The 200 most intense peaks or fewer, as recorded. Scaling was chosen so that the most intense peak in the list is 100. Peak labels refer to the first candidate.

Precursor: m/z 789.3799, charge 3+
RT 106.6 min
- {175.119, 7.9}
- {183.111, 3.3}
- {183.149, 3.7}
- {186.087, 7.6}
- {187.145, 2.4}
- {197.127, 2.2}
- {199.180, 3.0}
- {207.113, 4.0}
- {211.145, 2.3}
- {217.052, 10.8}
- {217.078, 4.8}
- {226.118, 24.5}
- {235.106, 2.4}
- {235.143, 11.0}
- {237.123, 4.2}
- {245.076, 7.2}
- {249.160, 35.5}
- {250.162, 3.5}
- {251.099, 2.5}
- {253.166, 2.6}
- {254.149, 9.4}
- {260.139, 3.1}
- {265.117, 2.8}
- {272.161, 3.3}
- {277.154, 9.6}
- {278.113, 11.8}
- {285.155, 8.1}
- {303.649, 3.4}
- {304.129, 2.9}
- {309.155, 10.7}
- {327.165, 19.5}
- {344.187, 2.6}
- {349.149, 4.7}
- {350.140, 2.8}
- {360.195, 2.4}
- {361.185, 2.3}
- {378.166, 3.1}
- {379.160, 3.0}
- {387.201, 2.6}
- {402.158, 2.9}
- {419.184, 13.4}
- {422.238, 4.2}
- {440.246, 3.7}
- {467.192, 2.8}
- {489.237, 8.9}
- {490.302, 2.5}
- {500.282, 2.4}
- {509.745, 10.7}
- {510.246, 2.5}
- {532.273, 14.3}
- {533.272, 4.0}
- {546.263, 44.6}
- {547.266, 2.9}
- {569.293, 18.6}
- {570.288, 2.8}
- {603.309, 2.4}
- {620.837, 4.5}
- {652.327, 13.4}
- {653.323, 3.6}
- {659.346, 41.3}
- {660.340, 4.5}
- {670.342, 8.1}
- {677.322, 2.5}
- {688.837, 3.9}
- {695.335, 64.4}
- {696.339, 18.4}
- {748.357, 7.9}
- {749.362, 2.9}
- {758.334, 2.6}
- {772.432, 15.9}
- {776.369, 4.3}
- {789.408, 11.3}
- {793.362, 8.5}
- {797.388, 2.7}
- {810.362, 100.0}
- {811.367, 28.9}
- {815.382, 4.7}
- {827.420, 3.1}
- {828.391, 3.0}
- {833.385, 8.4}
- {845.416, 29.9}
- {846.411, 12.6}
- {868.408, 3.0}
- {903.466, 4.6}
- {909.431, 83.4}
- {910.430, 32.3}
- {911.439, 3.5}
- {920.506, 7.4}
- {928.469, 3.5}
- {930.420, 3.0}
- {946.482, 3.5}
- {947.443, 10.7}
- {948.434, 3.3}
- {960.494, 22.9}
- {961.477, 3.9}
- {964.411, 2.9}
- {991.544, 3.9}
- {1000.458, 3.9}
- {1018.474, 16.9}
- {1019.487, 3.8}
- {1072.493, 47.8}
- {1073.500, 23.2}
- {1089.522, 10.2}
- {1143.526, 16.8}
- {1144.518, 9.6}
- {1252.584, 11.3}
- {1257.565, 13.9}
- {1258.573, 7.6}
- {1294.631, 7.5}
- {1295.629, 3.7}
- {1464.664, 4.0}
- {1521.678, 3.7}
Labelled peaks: 419.184 [y3], 532.273 [y4], 695.335 [y5], 810.362 [y6], 909.431 [y7], 1072.493 [y8], 1143.526 [y9], 1257.565 [y10], 1521.678 [y12], 277.154 [b2], 603.309 [b5], 946.482 [b8], 1294.631 [b11], 245.076 [y2-H2O], 402.158 [y3-NH3], 677.322 [y5-H2O], 827.420 [b7-H2O], 928.469 [b8-H2O], 249.160 [a2], 186.087 [int NA], 207.113 [int AY-CO], 226.118 [int PQ], 235.106 [int AY], 237.123 [int TY-CO], 265.117 [int TY], 278.113 [int YN], 309.155 [int PQT-H2O], 327.165 [int PQT], 349.149 [int YNA], 378.166 [int YVD], 379.160 [int TYN], 569.293 [int PQTLE], 670.342 [int PQTLET], 250.162 [a2 M+1], 533.272 [y4 M+1], 696.339 [y5 M+1], 811.367 [y6 M+1], 910.430 [y7 M+1], 911.439 [y7 M+2], 1073.500 [y8 M+1], 1258.573 [y10 M+1], 1295.629 [b11 M+1]
Candidates:
#1 IYPQTLETYNAYVDYLRED: confident
Calculated mass: 2365.1114 Da
Precursor error: +2.7 ppm
Share of listed intensity explained: 58%
Taxon: Streptococcus mutans
Order taken from the database: I1-Y2, P3-T5, L6-E7, R17-D19
Apparently also in the isolation window: GTIFVNPGTEVYEGMIIGENAR [z=3] - 175.119 [y1], 272.161 [b3], 360.195 [y3], 489.237 [y4], 546.263 [y5], 659.346 [y6], 772.432 [y7], 903.466 [y8], 960.494 [y9]

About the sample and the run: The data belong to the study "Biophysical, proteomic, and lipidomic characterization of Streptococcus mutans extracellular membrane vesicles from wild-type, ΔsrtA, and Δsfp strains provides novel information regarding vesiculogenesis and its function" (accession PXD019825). Source organism: Streptococcus mutans serotype C. The sample: material: cytoplasmic membrane; medium: Terleckyj defined medium; genotype: srtA deletion. Digestion was done with trypsin. Measured on Q Exactive HF.